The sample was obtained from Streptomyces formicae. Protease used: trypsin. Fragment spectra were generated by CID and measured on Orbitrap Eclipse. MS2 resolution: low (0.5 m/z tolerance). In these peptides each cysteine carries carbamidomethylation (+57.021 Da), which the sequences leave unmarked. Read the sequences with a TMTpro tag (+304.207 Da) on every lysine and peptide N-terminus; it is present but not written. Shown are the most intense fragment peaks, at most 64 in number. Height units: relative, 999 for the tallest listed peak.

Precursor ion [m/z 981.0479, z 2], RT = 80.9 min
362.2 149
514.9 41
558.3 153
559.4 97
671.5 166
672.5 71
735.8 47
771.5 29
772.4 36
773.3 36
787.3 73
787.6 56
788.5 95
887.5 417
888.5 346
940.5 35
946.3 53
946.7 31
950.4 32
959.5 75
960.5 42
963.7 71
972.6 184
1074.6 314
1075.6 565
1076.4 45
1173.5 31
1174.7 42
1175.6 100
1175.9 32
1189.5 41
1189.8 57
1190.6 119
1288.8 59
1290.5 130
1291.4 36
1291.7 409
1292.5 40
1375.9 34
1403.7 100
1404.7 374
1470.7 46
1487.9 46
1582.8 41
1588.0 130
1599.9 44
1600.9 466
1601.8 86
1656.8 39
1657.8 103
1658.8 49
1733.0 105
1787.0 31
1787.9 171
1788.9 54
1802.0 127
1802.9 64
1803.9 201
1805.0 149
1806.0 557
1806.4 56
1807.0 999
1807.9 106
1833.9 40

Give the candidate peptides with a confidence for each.
GPVLTDTGELSLVAER [99%]

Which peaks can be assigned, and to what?
- 362.2: b1
- 558.3: b3
- 671.5: b4
- 672.5: b4 iso1
- 772.4: b5
- 787.6: y7
- 887.5: b6
- 1074.6: y10
- 1174.7: b9
- 1189.5: y11
- 1290.5: y12
- 1291.4: y12 iso1
- 1403.7: y13
- 1487.9: b12
- 1582.8: y15-NH3
- 1599.9: y15
- 1657.8: b14
- 1658.8: b14 iso1
- 1787.0: b15